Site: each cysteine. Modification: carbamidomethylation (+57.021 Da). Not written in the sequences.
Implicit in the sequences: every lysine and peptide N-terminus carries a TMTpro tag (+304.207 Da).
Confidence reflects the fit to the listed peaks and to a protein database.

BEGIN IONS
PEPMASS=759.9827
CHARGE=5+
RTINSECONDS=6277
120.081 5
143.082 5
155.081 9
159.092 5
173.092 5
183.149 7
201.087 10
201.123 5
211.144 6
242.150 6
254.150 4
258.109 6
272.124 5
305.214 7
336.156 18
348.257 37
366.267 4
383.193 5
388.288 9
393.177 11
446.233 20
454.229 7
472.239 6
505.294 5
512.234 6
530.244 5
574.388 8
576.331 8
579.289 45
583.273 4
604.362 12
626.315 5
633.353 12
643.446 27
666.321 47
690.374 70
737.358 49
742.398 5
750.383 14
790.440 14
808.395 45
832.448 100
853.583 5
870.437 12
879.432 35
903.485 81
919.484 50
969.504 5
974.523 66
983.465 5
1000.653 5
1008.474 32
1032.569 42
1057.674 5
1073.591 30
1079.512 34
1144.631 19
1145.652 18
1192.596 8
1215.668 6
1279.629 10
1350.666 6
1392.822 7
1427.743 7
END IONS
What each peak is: [(143.082, "AA internal"), (155.081, "AT-H2O internal"), (173.092, "AT internal"), (201.087, "EA internal"), (201.123, "SL internal"), (242.150, "AAV internal"), (258.109, "EAG internal"), (272.124, "AEA internal"), (305.214, "cleaved tag"), (348.257, "a(1)"), (505.294, "b(2)"), (576.331, "b(3)"), (579.289, "y(5)"), (633.353, "b(4)"), (666.321, "y(6)"), (690.374, "b(5)"), (737.358, "y(7)"), (808.395, "y(8)"), (832.448, "b(7)"), (879.432, "y(9)"), (903.485, "b(8)"), (974.523, "b(9)"), (1008.474, "y(10)"), (1073.591, "b(10)"), (1079.512, "y(11)"), (1144.631, "b(11)"), (1192.596, "y(12)"), (1215.668, "b(12)"), (1279.629, "y(13)"), (1350.666, "y(14)"), (1427.743, "b(14)-H2O")]
Top candidate: AEAGGAAAAVAATEASLAEASLEEASLAEAAASPSYGR
ID confidence: 99%
Modified residues: only the fixed ones | Chemical formula: C154[13C]7H260N42[15N]2O61 | Calculated mass: 3794.8771 Da | Error: +0.0 ppm | Share of listed intensity explained: 69% | Bond coverage: 20 of 37 | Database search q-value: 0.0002 | Neutral mass: 3794.877 Da

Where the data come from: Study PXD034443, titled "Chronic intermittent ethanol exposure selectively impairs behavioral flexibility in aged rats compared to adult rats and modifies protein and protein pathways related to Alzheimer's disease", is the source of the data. Sample origin: Rattus norvegicus. The protein sample was treated with trypsin for digestion. Instrument for these spectra: Q Exactive HF.